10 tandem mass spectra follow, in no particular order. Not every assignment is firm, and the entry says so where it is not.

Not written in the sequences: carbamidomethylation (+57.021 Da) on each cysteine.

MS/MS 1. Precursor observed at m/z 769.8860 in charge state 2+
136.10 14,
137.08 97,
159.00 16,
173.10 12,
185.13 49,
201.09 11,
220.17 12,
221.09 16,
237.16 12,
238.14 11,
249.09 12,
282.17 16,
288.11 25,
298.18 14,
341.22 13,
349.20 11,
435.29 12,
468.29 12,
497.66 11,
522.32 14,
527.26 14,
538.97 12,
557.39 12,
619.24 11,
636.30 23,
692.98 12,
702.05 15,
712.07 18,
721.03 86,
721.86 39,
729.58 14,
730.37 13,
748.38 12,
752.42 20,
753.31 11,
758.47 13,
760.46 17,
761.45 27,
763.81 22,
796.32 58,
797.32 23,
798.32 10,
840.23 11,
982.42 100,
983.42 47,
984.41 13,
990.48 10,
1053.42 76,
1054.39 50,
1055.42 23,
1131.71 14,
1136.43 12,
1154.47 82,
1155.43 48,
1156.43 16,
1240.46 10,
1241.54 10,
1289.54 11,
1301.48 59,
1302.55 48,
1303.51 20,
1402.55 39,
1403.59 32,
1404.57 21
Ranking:
1. K[Label:13C(6)15N(2)]TFTAWCNSHLR[Label:13C(6)15N(4)] - high, 99%
Formula: C55[13C]12H101N15[15N]6O18S
Residues whose order the peaks leave open: none
Peak assignments: y7 982.42; y9 1154.47; y8 1053.42; y10 1301.48; y6 796.32; y8 isotope 1054.39; y1 185.13; y10 isotope 1302.55; y9 isotope 1155.43; y7 isotope 983.42; y11 1402.55; y11 isotope 1403.59; y5 636.30; y6 isotope 797.32; b2-NH3 221.09; immonium W 159.00; y11 2+ 702.05; y4 522.32; y8 2+ 527.26; y2 298.18; b5 557.39; y3 435.29; b2-H2O 220.17; b4-H2O 468.29; y9-H2O 1136.43; y5-NH3 619.24; b2 238.14; b10 1241.54

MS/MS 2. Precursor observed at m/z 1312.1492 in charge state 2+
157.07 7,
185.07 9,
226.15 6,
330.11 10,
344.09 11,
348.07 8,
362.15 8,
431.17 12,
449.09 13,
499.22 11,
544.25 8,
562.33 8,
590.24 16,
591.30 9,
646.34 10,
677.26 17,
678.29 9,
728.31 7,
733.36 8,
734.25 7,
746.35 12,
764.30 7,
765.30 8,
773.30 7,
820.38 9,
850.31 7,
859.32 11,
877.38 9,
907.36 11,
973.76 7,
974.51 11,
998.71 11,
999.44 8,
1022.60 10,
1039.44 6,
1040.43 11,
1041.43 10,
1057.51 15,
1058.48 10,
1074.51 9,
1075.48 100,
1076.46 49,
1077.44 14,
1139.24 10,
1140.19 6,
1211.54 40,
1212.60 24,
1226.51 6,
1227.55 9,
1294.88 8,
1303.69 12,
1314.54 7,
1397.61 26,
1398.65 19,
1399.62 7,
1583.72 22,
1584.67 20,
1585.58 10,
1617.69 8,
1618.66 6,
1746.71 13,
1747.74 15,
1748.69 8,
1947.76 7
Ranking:
1. SPYTLDSLYWSVK[Label:13C(6)15N(2)]PASSSFGSEAK[Label:13C(6)15N(2)] - high, 99%
Formula: C107[13C]12H175N23[15N]4O39
From protein: Ribosomal biogenesis protein LAS1L (LAS1L, Q9Y4W2)
Residues whose order the peaks leave open: S1-P2, S11-V12, P14-A15, G20-E22, A23-K24
Peak assignments: y11 1075.48; y11 isotope 1076.46; y12 1211.54; y14 1397.61; y12 isotope 1212.60; y15 1583.72; y15 isotope 1584.67; y14 isotope 1398.65; b6 677.26; y11-H2O 1057.51; y16 isotope 1747.74; y16 1746.71; b4 449.09; b4-H2O 431.17; b7-H2O 746.35; b9 1040.43; y9 907.36; y5 499.22; b8-H2O 859.32; y6 646.34; y11-H2O isotope 1058.48; b3-H2O 330.11; y19-H2O 2+ or b9-H2O 1022.60; y8 820.38; b2 185.07; b6 isotope 678.29; b8 877.38; b5 562.33; b5-H2O 544.25; y7 733.36; b3 348.07; a14 1617.69; a2 157.07; y18 2+ 973.76; b7 764.30; b10 1226.51; y2 226.15

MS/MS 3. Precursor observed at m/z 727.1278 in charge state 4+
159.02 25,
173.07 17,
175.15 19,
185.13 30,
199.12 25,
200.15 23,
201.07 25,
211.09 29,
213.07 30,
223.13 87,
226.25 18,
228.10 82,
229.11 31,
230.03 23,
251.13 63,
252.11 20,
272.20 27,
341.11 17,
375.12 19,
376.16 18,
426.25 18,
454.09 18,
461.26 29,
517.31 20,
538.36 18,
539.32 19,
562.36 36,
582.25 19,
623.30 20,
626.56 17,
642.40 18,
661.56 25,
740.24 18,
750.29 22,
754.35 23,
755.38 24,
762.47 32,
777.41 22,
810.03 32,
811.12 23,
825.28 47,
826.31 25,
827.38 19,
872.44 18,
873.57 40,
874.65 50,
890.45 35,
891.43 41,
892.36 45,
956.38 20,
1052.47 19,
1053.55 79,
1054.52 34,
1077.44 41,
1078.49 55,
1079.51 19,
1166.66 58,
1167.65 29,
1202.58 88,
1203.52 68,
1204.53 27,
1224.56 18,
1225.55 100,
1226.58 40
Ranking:
1. LK[Label:13C(6)15N(2)]EEDMAMNAQQDNILYQTVTGLK[Label:13C(6)15N(2)]K[Label:13C(6)15N(2)] - high, 99%
Formula: C105[13C]18H205N27[15N]6O42S2
From protein: Serine/threonine-protein kinase RIO1 (RIOK1, Q9BRS2)
Residues whose order the peaks leave open: L1-D5, N9-Q12, D13-I15, T19-V20, G22-K25
Peak assignments: y9 1053.55; y10 1166.66; b7 825.28; y5 562.36; y8 890.45; y9 isotope 1054.52; y7 762.47; y10 isotope 1167.65; y4 461.26; b7 isotope 826.31; y13 2+ 755.38; b6 754.35; b5 623.30; b8 956.38; b9-H2O 1052.47

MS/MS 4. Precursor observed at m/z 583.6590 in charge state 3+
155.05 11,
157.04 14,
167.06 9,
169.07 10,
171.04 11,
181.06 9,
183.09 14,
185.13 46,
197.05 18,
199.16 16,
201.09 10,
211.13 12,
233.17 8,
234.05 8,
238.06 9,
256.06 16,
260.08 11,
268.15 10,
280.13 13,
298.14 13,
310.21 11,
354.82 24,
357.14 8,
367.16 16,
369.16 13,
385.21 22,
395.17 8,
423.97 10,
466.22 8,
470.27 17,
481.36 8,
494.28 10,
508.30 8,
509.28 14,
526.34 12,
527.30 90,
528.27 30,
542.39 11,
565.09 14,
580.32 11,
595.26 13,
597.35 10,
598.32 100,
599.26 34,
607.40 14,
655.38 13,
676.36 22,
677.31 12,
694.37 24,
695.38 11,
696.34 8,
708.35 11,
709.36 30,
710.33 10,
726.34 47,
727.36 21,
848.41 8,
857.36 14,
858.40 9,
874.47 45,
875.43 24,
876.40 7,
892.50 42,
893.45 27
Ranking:
1. VPLPSLSPTMQAGTIAR[Label:13C(6)15N(4)] - high, 99%
Formula: C70[13C]6H131N17[15N]4O23S
From protein: Dihydrolipoyllysine-residue acetyltransferase component of pyruvate dehydrogenase complex, mitochondrial (DLAT, P10515)
Residues whose order the peaks leave open: V1-P2, P4-S5, P8-T9
Peak assignments: y6 598.32; y5 527.30; y7 726.34; y1 185.13; b9-H2O 874.47; b9 892.50; y6 isotope 599.26; y7-NH3 709.36; b9 isotope 893.45; b7 694.37; b9-H2O isotope 875.43; b7-H2O 676.36; y7 isotope 727.36; b2 197.05; y4 470.27; y2 256.06; y5-H2O 509.28; y8 857.36; b6 607.40; y3 369.16; b7-H2O isotope 677.31; b3 310.21; b7 isotope 695.38; y7-H2O 708.35; y6-H2O 580.32; b5 494.28; a2 169.07; y7-NH3 isotope 710.33; y1-H2O 167.06; y8 isotope 858.40; a5 466.22

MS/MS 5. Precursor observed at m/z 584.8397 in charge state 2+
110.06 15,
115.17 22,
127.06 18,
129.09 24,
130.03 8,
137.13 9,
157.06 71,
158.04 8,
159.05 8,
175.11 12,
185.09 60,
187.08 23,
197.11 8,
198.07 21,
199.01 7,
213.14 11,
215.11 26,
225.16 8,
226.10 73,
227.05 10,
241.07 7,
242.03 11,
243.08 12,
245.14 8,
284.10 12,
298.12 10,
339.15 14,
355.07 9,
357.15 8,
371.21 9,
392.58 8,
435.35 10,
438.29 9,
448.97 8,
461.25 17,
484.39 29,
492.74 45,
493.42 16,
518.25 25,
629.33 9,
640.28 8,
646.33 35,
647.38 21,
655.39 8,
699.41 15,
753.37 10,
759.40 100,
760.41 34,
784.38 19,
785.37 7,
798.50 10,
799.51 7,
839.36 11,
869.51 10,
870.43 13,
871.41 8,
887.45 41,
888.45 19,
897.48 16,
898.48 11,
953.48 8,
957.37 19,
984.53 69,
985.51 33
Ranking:
1. AIPQLQGYLR[Label:13C(6)15N(4)] - high, 99%
Formula: C47[13C]6H87N11[15N]4O14
From protein: Large ribosomal subunit protein eL6 (RPL6, Q02878)
Residues whose order the peaks leave open: A1-I2, L9-R10
Peak assignments: y6 759.40; a2 157.06; y8 984.53; y1 or b2 185.09; y8 2+ 492.74; y7 887.45; y5 646.33; y6 isotope 760.41; y8 isotope 985.51; y4 518.25; y7 isotope 888.45; y3 461.25; y7-NH3 870.43; y2 298.12; y5-NH3 629.33; b8 871.41

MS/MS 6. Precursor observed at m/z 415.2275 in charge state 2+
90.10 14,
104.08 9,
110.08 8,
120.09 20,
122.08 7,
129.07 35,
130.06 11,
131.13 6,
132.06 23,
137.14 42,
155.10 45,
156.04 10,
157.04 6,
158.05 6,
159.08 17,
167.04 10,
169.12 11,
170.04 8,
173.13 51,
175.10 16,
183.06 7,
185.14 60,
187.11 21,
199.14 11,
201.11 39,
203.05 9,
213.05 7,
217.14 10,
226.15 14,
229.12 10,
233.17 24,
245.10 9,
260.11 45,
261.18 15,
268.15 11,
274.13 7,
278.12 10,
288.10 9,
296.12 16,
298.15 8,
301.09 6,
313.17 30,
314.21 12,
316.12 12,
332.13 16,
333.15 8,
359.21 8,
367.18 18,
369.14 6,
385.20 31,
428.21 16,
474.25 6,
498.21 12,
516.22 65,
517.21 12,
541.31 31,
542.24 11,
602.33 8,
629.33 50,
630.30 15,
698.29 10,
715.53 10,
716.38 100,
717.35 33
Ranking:
1. ISIMAER[Label:13C(6)15N(4)] - high, 99%
Formula: C28[13C]6H62N6[15N]4O11S
From protein: Leucine-rich PPR motif-containing protein, mitochondrial (LRPPRC, P42704)
Residues whose order the peaks leave open: A5-E6
Peak assignments: y6 716.38; y4 516.22; y1 185.14; a2 173.13; y5 629.33; b2 201.11; y6 isotope 717.35; y3 385.20; y3-H2O 367.18; y2-H2O or b3-H2O 296.12; y5 isotope 630.30; y4 isotope 517.21; y4-H2O or b5-H2O 498.21; y2 or b3 314.21; immonium M 104.08; b2-H2O 183.06

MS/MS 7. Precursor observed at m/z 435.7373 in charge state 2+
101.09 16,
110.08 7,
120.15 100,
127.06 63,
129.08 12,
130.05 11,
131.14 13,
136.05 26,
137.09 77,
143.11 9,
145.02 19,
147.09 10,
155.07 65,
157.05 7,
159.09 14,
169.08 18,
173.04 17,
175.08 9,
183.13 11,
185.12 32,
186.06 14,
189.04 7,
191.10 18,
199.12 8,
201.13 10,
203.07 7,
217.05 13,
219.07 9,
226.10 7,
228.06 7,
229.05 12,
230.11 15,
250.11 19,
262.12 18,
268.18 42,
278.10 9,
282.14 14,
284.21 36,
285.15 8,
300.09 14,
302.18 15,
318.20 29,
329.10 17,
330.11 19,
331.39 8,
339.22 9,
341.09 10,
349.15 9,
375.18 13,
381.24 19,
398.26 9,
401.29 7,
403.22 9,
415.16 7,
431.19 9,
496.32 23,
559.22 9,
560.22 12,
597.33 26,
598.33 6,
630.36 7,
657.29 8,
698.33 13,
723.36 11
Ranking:
1. GDTTDLLK[Label:13C(6)15N(2)] - high, 99%
Formula: C30[13C]6H63N7[15N]2O15
From protein: Centromere/kinetochore protein zw10 homolog (ZW10, O43264)
Residues whose order the peaks leave open: G1-D2
Peak assignments: y1-H2O 137.09; y1 155.07; y2 268.18; y5 597.33; y4 496.32; y3 381.24; a2 145.02; b2 173.04; b4 375.18; y6 or b7-H2O 698.33; y5 isotope 598.33

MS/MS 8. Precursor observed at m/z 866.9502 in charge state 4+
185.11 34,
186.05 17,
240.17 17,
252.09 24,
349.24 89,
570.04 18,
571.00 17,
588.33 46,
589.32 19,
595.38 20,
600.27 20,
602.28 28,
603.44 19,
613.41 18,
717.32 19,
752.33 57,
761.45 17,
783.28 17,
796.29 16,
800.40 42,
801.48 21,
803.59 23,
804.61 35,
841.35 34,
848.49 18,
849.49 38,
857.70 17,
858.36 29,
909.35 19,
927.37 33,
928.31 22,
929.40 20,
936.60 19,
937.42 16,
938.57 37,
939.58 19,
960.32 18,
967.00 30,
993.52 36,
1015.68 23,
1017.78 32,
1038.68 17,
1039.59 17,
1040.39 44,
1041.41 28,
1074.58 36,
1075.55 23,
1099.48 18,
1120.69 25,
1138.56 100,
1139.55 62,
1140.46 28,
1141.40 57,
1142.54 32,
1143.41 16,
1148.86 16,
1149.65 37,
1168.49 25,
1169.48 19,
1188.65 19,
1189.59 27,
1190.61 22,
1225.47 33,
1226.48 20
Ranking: no peptide assigned

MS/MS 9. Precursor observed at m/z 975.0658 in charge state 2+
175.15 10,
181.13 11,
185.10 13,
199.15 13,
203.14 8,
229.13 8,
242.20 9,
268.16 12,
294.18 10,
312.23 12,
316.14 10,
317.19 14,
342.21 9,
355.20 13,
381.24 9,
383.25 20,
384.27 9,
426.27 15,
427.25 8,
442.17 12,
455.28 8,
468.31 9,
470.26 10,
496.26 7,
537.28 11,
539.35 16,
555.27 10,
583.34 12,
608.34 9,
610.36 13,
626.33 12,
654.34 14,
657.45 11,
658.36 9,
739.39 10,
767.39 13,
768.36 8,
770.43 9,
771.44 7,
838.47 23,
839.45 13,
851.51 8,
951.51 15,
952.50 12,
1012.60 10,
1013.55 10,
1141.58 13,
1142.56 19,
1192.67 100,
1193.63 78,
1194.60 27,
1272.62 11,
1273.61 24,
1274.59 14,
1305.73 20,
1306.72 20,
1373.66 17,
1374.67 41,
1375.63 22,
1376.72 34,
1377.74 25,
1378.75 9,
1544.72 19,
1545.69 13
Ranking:
1. SSSPTIALPMLLQALALSK[Label:13C(6)15N(2)] - high, 99%
Formula: C81[13C]6H153N19[15N]2O26S
From protein: Anaphase-promoting complex subunit 5 (ANAPC5, Q9UJX4)
Residues whose order the peaks leave open: S3-I6, P9-L11, L12-Q13, S18-K19
Peak assignments: y11 1192.67; y11 isotope 1193.63; y13 1376.72; y13 isotope 1377.74; y12 1305.73; y12 isotope 1306.72; y5 539.35; y4 426.27; y3 355.20; y6 610.36; b5-H2O 442.17; b7-H2O 626.33; b2 175.15; b6-H2O 555.27; b8-H2O 739.39; y2 242.20; y8 851.51

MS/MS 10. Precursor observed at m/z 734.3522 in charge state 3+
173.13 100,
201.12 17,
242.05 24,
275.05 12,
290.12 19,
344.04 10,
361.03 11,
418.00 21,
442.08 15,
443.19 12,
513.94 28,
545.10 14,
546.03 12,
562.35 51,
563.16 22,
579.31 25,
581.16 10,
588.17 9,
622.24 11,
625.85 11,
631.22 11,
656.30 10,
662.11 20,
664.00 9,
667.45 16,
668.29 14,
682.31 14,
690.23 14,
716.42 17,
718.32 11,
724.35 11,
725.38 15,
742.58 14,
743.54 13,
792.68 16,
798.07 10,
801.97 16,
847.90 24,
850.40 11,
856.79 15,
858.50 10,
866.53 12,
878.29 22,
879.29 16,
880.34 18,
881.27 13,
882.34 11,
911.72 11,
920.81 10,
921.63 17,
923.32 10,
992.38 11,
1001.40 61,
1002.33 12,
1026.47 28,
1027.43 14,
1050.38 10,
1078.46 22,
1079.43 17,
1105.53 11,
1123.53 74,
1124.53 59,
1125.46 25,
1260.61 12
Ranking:
1. SLCEQVSHHPPAAAHHAESK[Label:13C(6)15N(2)] - high, 99%
Formula: C86[13C]6H141N29[15N]2O30S
From protein: Oxysterol-binding protein 1 (OSBP, P22059)
Residues whose order the peaks leave open: S1-L2, E4-Q5, V6-H8, P11-A12, A17-E18, S19-K20
Peak assignments: a2 173.13; y11 1123.53; y18 2+ 1001.40; y11 isotope 1124.53; y11 2+ 562.35; y10 1026.47; y10 2+ 513.94; y5 579.31; y2 242.05; b9 1078.46; y5 2+ 290.12; b16 2+ 880.34; y6 716.42; b2 201.12; b9 isotope 1079.43; y15 2+ 792.68; y4 442.08; y10 isotope 1027.43; y12 1260.61; y8 858.50; y17 2+ 920.81; b10 2+ 588.17

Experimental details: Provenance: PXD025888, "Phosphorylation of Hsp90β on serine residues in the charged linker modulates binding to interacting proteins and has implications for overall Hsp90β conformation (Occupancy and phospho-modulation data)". Source species: Homo sapiens. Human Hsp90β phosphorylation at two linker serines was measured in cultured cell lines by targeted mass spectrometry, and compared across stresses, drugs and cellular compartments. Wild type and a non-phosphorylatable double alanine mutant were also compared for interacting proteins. Acquisition was done on Orbitrap Fusion. Fragment masses are of low resolution, good to about 0.5 m/z.